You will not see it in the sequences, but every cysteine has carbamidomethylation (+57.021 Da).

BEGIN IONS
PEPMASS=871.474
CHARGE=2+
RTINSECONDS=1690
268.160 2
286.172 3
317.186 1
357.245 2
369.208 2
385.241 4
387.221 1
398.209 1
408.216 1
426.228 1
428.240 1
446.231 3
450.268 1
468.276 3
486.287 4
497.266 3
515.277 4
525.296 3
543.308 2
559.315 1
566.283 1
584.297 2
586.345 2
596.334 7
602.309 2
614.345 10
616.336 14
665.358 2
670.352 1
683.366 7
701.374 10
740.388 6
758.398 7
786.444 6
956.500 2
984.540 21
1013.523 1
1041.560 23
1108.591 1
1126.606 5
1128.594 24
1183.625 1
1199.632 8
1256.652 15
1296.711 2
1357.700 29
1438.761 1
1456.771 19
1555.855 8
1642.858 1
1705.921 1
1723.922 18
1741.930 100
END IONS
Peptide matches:
1. VSVVTGASGPTGIGIEAAR: 0.99
Elemental formula: C74H128N22O26; Monoisotopic mass: 1740.9370 Da; Intensity explained: 90%; Cleavages seen: 15 of 18; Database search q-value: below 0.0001; Organism: Periconia digitata; Precursor neutral mass: 1740.933 Da
Annotated peaks: b3-H2O 268.160 | b3 286.172 | y3 317.186 | a4 357.245 | int. PTGI 369.208 | b4 385.241 | int. SVVT 387.221 | int. PTGIG 426.228 | y4 446.231 | b5-H2O 468.276 | b5 486.287 | b6-H2O 525.296 | b6 543.308 | y5 559.315 | b7-H2O 596.334 | b7 614.345 | y6 616.336 | y15-H2O 2+ 670.352 | b8-H2O 683.366 | b8 701.374 | b9-H2O 740.388 | b9 758.398 | y8 786.444 | b11 956.500 | y10 984.540 | b12 1013.523 | y11 1041.560 | b13-H2O 1108.591 | b13 1126.606 | y12 1128.594 | b14 1183.625 | y13 1199.632 | y14 1256.652 | b15 1296.711 | y15 1357.700 | y16-H2O 1438.761 | y16 1456.771 | y17 1555.855 | y18 1642.858 | parent 1741.930

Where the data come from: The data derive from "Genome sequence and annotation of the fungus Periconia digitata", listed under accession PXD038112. Biological source: Periconia digitata. Sample details: strain: Y3 (CNCM I-4278); material: mycelium. For digestion, trypsin was used. Acquired on timsTOF Pro.